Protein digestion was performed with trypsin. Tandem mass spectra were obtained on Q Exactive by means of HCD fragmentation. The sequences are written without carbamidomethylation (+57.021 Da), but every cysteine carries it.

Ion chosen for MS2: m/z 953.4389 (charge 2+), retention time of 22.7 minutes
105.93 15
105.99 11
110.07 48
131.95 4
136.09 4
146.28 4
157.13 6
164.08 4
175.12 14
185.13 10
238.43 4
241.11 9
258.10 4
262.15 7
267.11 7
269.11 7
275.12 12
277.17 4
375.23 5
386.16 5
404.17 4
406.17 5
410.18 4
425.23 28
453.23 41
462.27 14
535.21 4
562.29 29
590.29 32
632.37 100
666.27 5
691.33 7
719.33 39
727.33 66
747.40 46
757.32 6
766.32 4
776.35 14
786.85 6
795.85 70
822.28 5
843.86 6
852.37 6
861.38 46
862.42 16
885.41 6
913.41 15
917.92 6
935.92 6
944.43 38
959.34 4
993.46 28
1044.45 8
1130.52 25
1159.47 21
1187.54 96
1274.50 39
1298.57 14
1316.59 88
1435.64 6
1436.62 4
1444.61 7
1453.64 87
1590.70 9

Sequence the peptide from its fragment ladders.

Given a precursor m/z of 953.4389 and a charge of 2+, the neutral mass equals 1904.863 Da.

From the C-terminus, the y series, with water plus one proton (19.018) as its origin:
y1 175.12: +156.10 = R
y2 262.15: +87.03 = S
y3 375.23: +113.08 = L/I
y4 462.27: +87.04 = S
y6 632.37: +170.10 = a gap that fits A + V, or G + L/I (order open)
y7 747.40: +115.03 = D
y8 862.42: +115.02 = D
y9 993.46: +131.04 = M
y10 1130.52: +137.06 = H
y11 1187.54: +57.02 = G
y12 1316.59: +129.05 = E
y13 1453.64: +137.05 = H
y14 1590.70: +137.06 = H
Gap from the last y ion to MH+: 315.17 = an open gap

b ladder as read from the N-terminus, with a proton (1.007) as the base:
b2 185.13: +184.12 = a gap that fits A + L/I (order open)
b4 453.23: +268.10 = a gap that fits H + M (order open)
b5 590.29: +137.06 = H
b6 719.33: +129.04 = E
b7 776.35: +57.02 = G
b8 913.41: +137.06 = H
b9 1044.45: +131.04 = M
b10 1159.47: +115.02 = D
b11 1274.50: +115.03 = D
b13 1444.61: +170.11 = a gap that fits A + V, or G + L/I (order open)

Joining the ladders at b 185.13 and y 1590.70: 131.05 = M

Combined: <gap 184.12>MHHEGHMDD<gap 170.11>SLSR. These steps give only the mass of each gap. L stands for leucine or isoleucine, which have the same mass.

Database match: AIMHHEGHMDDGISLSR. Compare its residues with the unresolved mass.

AI weighs 184.121, for the gap of 184.12.
GI weighs 170.106, for the gap of 170.11.
The peptide's calculated mass is 1904.862 Da.

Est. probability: 99%
Assigned peaks: {"y(6)": 632.37, "y(11)": 1187.54, "y(12)": 1316.59, "y(13)": 1453.64, "y(14)²⁺": 795.85, "y(13)²⁺": 727.33, "H immonium": 110.07, "y(7)": 747.40, "y(15)²⁺": 861.38, "b(4)": 453.23, "b(6)": 719.33, "b(11)": 1274.50, "precursor-H2O²⁺": 944.43, "b(5)": 590.29, "a(5)": 562.29, "a(4)": 425.23, "y(9)": 993.46, "y(10)": 1130.52, "b(10)": 1159.47, "y(8)": 862.42, "b(8)": 913.41, "b(7)": 776.35, "y(12)-H2O": 1298.57, "y(1)": 175.12, "y(4)": 462.27, "internal-HH": 275.12, "b(2)": 185.13, "y(14)": 1590.70, "internal-MH-CO": 241.11, "b(9)": 1044.45, "internal-MH": 269.11, "b(13)": 1444.61, "a(6)": 691.33, "internal-HE": 267.11, "y(2)": 262.15, "y(16)²⁺": 917.92, "b(14)-H2O²⁺": 757.32, "a(2)": 157.13, "y(14)-H2O²⁺": 786.85, "y(15)-H2O²⁺": 852.37, "a(8)": 885.41, "y(13)-H2O": 1435.64, "internal-HHE-H2O": 386.16, "b(12)²⁺": 666.27, "internal-MHH": 406.17, "y(3)": 375.23, "internal-HHE": 404.17, "y(13)-NH3": 1436.62, "internal-MHHE": 535.21, "b(14)²⁺": 766.32}